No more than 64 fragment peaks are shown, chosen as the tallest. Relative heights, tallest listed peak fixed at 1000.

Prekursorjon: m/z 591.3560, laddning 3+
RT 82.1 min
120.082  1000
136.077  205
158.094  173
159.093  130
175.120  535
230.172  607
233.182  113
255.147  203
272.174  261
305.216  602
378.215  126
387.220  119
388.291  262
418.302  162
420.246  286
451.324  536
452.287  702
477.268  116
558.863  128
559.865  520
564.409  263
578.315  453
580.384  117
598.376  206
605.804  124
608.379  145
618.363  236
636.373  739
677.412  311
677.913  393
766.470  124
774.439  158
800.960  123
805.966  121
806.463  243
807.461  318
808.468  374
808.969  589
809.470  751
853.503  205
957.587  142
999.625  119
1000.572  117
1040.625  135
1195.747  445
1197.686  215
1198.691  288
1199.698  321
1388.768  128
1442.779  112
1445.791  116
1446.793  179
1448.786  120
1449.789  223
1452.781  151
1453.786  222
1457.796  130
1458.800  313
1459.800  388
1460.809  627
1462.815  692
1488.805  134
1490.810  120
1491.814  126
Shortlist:
1. [TMTpro]-DGTPVFK[TMTpro]FPR (99%)
Mass error: +10.4 ppm
Intensity explained: 24%
Backbone bonds with an ion: 7 of 9
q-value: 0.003
Organism: Mus musculus
Measured neutral mass: 1771.046 Da
Fragment ions: y1 (175.120) | y2 (272.174) | b1 (420.246) | b2 (477.268) | b3 (578.315) | b5 (774.439) | b7(2+) (677.412) | y1-17 (158.094) | y2-17 (255.147) | imm(F) (120.082) | intact tag (305.216) | b7(2+)+i (677.913)

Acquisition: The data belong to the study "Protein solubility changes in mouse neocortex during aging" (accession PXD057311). In terms of species, the sample is from Mus musculus. Conditions of this sample: run type: fraction series; material: neocortex; fraction: basic pH fraction 20. Digestion was done with trypsin. Acquired on Orbitrap Exploris 480 with HCD.